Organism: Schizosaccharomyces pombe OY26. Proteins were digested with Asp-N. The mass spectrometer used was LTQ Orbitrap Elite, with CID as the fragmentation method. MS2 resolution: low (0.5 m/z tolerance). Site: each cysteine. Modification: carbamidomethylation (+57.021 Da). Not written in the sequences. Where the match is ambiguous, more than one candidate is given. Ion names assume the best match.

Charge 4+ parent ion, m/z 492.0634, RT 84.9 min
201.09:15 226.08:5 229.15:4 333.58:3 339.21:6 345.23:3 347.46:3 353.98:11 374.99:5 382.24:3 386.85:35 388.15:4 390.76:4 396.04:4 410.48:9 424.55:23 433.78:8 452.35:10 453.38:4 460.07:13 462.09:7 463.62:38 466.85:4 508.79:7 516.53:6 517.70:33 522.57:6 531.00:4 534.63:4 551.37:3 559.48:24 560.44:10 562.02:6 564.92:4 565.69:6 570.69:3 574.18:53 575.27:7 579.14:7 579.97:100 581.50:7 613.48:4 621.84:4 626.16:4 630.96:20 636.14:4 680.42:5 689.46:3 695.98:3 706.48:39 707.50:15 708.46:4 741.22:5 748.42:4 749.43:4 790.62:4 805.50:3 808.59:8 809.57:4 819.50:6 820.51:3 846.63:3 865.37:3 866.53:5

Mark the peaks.
559.48 [y5], 706.48 [y6], 353.98 [y6(2+)], 819.50 [y7], 410.48 [y7(2+)], 466.85 [y8(2+)], 531.00 [y9(2+)], 386.85 [y10(3+)], 636.14 [y11(2+)], 424.55 [y11(3+)], 229.15 [b2], 808.59 [b7], 517.70 [b9(2+)], 574.18 [b10(2+)], 201.09 [a2], 560.44 [y5 isotope], 707.50 [y6 isotope], 809.57 [b7 isotope], 820.51 [y7 isotope]

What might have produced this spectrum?
DLKKPLLPQILFGNIKK
Est. probability: 0.99

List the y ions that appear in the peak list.
y5, y6, y7, y8, y9, y10 and y11.